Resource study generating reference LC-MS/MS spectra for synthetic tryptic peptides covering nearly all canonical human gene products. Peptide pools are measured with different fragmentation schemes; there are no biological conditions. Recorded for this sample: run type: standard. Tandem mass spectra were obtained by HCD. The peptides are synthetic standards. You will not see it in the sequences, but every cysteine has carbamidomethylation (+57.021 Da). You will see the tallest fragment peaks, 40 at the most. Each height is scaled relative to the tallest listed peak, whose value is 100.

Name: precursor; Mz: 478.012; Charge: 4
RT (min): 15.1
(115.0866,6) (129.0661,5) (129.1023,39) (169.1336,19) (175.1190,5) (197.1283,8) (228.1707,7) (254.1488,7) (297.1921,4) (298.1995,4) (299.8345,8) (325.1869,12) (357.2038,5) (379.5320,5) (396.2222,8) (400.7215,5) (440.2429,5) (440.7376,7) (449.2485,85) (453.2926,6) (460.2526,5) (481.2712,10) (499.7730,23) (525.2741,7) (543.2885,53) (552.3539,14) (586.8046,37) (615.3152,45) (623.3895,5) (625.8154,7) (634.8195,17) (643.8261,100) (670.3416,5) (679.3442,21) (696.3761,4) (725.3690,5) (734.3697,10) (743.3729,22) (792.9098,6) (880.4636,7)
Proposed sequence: VKPVGAAGGSSTPSPRPSTR
Estimated confidence: confident, 99%
Mods: none | Formula: C80H137N27O27 | Matched intensity: 86% | Bonds covered: 14 of 19
Peaks accounted for: 175.1190 is y1; 460.2526 is y4; 357.2038 is y6 2+; 400.7215 is y7 2+; 449.2485 is y8 2+; 299.8345 is y8 3+; 499.7730 is y9 2+; 543.2885 is y10 2+; 586.8046 is y11 2+; 615.3152 is y12 2+; 643.8261 is y13 2+; 679.3442 is y14 2+; 743.3729 is y16 2+; 792.9098 is y17 2+; 228.1707 is b2; 552.3539 is b6; 623.3895 is b7; 696.3761 is y6-NH3; 880.4636 is y8-NH3; 440.2429 is y8-H2O 2+; 440.7376 is y8-NH3 2+; 634.8195 is y13-H2O 2+; 670.3416 is y14-H2O 2+; 734.3697 is y16-H2O 2+; 129.0661 is int GA; 169.1336 is int PV-CO; 197.1283 is int PV; 254.1488 is int PVG; 325.1869 is int PVGA; 396.2222 is int PVGAA